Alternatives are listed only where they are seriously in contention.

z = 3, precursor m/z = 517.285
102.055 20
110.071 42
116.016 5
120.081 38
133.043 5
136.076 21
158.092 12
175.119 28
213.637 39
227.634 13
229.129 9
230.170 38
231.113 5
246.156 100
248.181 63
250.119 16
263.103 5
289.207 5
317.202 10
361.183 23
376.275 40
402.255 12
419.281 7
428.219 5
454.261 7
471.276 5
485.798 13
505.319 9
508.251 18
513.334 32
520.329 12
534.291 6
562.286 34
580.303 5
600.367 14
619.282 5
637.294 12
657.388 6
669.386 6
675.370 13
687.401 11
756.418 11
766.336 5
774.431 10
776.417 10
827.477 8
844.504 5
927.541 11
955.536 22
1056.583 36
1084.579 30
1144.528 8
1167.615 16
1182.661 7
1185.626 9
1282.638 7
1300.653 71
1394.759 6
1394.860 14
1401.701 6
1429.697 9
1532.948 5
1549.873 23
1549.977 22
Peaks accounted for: Imm-H = 110.071; y_1 = 376.275; whole tag = 230.170; b_3 = 562.286; y_2 = 513.334; y_3 = 600.367; b_4 = 675.370; b_2 = 402.255; y_5-18 = 756.418; y_4 = 687.401; y_5 = 774.431; b_5 = 776.417; y_4-18 = 669.386; a_3 = 534.291; Imm-C(cam) = 133.043
Ranking: {"[TMT6plex]-TAC[Carbamidomethyl]LTSSSHK[TMT6plex]": "99%"}
Elemental formula: C59[13C]8H114N16[15N]2O21S | Intensity explained: 25% | Protein: UPF0688 protein C1orf174 (C1orf174, Q8IYL3) | Location: 40-49 | Neutral mass: 1548.833 Da | Residues whose order the peaks leave open: T1-A2

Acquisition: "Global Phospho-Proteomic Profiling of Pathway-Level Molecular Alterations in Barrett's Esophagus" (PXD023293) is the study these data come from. Sampled organism(s): Homo sapiens. Recorded for this sample: material: esophageal biopsy; multiplexed: Barrett's esophagus, paired adjacent normal and non-Barrett's control biopsies. The digesting enzyme was trypsin. MS used: Q Exactive HF-X. Fragment peaks have been charge-reduced to 1+ wherever their charge could be determined.